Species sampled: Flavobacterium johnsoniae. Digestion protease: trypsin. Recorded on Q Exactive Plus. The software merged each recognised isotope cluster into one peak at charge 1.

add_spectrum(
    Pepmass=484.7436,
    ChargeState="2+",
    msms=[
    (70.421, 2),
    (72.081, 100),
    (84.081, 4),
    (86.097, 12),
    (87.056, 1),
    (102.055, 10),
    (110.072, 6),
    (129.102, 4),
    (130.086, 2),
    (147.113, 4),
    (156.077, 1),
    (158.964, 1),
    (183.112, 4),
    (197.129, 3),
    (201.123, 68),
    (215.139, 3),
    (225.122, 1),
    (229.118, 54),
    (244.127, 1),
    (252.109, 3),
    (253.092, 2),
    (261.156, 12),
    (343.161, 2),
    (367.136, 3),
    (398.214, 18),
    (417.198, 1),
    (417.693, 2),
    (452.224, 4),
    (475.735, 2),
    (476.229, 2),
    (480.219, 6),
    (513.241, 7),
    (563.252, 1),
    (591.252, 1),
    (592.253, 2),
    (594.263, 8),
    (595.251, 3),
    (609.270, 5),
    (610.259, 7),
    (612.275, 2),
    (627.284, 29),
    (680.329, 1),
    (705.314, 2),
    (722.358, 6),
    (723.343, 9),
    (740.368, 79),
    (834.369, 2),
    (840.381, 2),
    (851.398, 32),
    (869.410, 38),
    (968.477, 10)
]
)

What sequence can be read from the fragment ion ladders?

For precursor m/z 484.7436 and charge 2+: neutral mass 967.473 Da.

y series, read from the C-terminus, starting from water plus a proton (19.018):
y1 147.113: +128.095 = K
y2 261.156: +114.043 = N
y3 398.214: +137.058 = H
y4 513.241: +115.027 = D
y5 627.284: +114.043 = N
y6 740.368: +113.084 = L/I
y7 869.410: +129.042 = E
Remaining mass between the last y ion and MH+: 99.07 = V

Result: VELNDHNK, 967.472 Da (calculated). The ladders do not distinguish L from I.

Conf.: 0.99
Identified fragments: V immonium 72.081 | K-17 immonium 84.081 | L/I immonium 86.097 | N immonium 87.056 | E immonium 102.055 | H immonium 110.072 | y(1)-18 129.102 | y(1)-17 130.086 | y(1) 147.113 | a(2) 201.123 | b(2) 229.118 | y(2)-17 244.127 | HN internal 252.109 | DH internal 253.092 | y(2) 261.156 | LND internal 343.161 | NDH internal 367.136 | y(3) 398.214 | p-18^2 475.735 | p-17^2 476.229 | LNDH internal 480.219 | y(4) 513.241 | y(5)-18 609.270 | y(5)-17 610.259 | y(5) 627.284 | y(6)-18 722.358 | y(6)-17 723.343 | y(6) 740.368 | y(7)-18 851.398 | y(7) 869.410 | p 968.477